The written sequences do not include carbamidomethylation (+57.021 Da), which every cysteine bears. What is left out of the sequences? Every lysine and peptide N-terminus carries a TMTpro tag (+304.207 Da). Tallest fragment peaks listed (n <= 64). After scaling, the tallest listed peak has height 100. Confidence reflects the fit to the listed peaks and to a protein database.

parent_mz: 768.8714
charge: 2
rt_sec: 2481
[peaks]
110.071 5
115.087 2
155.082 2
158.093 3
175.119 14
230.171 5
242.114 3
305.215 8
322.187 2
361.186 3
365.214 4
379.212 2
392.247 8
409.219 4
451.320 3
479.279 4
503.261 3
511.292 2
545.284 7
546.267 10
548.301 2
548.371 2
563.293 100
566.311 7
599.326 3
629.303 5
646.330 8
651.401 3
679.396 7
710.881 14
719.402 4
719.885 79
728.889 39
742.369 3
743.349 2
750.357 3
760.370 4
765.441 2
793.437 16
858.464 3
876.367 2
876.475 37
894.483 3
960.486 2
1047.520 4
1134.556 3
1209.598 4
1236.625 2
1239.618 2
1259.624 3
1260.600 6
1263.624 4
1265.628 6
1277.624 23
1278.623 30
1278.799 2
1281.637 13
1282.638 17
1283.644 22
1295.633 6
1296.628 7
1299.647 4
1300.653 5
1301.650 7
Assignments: y1 +R (175.119), y2 +F (322.187), y3 +S (409.219), y5 +PG (563.293), b1 +S (392.247), b2 +S (479.279), b3 +S (566.311), b4 +L (679.396), b5 +N (793.437), y1-17 (158.093), y5-18 (545.284), y5-17 (546.267), y6-98 (646.330), y9-98 (960.486), y10-98 (1047.520), b3-18 (548.301), b6-98 (876.475), a4 (651.401), a5 (765.441), precursor-98^2+ (719.885), internal PG (155.082), internal PGS (242.114), tag ion (305.215)
Ranked matches:
1) SSSLNT[+79.9663]PGSFR (firm)
Share of listed intensity explained: 54%
Peptide ends: one end was not made by the enzyme

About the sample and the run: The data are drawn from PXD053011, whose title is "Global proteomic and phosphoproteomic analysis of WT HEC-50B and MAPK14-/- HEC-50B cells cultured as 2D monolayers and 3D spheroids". Sample origin: Homo sapiens. Experimental condition: strain: HEC-50B; material: cells; time: 12 days culture; extract: phosphopeptides (Fe-NTA enrichment); mixed conditions: wild type and MAPK14 knockout, 2D monolayer and 3D spheroid; fraction: 1. Cleavage enzyme: trypsin. How were the spectra acquired? On Orbitrap Exploris 480, using HCD.